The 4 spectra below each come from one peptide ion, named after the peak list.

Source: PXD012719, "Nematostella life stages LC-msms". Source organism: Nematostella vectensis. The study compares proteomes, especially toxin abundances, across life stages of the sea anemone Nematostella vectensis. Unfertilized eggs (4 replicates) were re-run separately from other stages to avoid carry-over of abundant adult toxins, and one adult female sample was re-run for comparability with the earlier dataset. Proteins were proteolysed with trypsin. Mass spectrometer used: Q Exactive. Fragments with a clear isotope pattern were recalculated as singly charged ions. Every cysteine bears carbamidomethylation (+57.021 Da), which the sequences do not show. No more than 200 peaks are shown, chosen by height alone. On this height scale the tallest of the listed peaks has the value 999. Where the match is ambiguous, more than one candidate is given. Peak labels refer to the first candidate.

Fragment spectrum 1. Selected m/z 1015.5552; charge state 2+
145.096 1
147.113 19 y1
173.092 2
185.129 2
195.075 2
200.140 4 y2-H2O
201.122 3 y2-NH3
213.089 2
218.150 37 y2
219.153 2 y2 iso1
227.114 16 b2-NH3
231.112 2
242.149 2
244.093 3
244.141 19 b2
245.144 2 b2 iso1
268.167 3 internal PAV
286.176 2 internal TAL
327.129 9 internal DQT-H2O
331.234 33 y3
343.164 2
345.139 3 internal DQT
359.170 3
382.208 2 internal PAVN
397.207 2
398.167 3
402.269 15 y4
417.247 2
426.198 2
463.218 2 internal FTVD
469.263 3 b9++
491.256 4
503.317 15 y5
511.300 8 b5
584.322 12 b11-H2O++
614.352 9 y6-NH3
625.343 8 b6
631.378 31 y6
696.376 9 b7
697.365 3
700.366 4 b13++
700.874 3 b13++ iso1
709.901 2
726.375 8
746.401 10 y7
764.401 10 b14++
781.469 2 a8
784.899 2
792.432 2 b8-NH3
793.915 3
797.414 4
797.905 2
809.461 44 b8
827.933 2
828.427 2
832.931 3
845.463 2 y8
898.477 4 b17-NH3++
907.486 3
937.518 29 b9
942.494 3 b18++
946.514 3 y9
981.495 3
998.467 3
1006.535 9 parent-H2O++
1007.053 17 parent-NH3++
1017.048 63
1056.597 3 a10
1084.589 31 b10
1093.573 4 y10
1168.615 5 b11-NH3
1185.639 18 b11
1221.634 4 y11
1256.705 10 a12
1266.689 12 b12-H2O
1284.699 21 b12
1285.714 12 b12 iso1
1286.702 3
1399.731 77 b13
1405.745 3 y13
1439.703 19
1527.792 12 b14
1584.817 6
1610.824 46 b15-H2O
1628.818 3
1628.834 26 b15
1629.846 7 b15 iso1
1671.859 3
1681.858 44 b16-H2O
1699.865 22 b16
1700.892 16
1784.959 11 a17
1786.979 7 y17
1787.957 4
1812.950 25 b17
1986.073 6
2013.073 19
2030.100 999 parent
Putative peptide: SRPAVNAIQFTVDQTALAK
Match probability: 99%

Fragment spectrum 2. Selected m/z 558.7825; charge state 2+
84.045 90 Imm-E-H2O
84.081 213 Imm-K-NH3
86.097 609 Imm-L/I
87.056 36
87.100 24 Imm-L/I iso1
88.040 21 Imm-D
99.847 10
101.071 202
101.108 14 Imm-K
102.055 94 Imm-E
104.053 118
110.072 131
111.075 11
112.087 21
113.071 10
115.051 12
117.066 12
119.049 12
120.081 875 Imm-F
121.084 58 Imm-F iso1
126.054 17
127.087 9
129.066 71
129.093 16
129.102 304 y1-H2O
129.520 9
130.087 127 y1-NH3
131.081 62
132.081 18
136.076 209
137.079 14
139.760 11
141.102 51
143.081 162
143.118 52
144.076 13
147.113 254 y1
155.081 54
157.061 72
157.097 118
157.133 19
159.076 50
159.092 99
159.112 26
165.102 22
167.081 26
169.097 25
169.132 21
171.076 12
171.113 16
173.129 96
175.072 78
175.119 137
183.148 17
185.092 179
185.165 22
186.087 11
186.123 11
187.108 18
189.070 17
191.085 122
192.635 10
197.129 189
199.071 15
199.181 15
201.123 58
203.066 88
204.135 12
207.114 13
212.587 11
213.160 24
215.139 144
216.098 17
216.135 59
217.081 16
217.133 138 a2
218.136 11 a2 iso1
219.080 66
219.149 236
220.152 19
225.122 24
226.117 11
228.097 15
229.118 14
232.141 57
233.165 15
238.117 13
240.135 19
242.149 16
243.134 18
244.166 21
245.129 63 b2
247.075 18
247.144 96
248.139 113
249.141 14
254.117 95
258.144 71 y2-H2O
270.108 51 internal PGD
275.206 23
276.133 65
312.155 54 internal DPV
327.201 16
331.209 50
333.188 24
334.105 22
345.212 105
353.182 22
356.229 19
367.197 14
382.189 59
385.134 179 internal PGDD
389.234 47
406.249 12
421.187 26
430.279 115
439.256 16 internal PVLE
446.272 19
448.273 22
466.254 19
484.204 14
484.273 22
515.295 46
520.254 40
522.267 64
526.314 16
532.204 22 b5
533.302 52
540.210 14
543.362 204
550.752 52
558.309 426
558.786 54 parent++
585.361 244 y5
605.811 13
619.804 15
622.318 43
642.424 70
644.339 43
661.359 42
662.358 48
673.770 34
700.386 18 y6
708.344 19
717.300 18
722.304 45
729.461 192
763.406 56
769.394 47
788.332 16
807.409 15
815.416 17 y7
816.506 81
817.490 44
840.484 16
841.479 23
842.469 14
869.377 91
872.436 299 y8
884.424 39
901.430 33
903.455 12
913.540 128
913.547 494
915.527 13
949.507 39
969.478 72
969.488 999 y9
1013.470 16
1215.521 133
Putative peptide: FPGDDPVLEK
Match probability: 99%

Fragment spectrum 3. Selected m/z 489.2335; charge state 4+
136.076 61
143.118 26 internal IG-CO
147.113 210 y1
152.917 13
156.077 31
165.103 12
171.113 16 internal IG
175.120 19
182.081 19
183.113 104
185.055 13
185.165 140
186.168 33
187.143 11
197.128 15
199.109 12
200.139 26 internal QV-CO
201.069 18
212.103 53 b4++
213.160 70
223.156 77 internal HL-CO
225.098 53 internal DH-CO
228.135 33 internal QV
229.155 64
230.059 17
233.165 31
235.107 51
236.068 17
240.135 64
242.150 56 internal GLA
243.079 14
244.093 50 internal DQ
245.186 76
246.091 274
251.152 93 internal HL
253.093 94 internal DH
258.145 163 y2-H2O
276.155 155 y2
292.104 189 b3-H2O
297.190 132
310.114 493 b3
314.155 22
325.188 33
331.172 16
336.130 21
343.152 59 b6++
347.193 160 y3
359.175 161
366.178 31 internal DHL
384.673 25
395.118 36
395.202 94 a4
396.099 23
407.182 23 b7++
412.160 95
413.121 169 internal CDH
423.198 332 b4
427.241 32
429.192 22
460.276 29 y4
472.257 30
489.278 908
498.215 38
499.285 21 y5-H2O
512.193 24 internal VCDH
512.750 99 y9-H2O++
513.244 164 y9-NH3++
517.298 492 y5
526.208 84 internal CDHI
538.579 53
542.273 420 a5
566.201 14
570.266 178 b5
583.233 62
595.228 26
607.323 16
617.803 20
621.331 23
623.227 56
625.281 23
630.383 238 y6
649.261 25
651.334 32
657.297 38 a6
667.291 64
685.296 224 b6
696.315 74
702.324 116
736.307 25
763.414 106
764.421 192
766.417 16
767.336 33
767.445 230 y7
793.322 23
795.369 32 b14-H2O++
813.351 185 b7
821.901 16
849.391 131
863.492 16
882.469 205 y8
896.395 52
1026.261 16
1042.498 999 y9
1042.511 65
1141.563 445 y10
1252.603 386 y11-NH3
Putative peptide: GDHLFDQVCDHIGLAEK
Match probability: 99%

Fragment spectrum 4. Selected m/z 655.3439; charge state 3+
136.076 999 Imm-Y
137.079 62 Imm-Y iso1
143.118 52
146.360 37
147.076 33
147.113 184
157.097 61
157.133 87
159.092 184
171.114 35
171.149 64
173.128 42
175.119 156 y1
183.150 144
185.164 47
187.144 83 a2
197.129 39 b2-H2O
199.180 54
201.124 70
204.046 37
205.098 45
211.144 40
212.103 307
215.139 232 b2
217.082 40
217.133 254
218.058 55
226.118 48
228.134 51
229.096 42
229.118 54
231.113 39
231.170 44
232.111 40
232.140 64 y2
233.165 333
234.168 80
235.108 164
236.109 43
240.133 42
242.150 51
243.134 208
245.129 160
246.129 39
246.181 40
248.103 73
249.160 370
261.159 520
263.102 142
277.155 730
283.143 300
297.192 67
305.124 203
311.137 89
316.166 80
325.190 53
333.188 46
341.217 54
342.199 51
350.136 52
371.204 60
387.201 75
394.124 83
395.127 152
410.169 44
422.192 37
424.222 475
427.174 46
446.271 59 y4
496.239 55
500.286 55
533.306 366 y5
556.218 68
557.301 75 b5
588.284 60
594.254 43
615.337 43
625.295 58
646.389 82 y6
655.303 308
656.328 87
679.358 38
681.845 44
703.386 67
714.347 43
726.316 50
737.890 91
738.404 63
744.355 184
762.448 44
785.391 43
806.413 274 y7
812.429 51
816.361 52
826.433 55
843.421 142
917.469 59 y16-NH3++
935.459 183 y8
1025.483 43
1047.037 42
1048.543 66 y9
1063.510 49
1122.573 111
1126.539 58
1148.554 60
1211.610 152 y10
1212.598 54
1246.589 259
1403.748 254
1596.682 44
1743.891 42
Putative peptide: ITLDNPVYLECLSTLGR
Match probability: 98%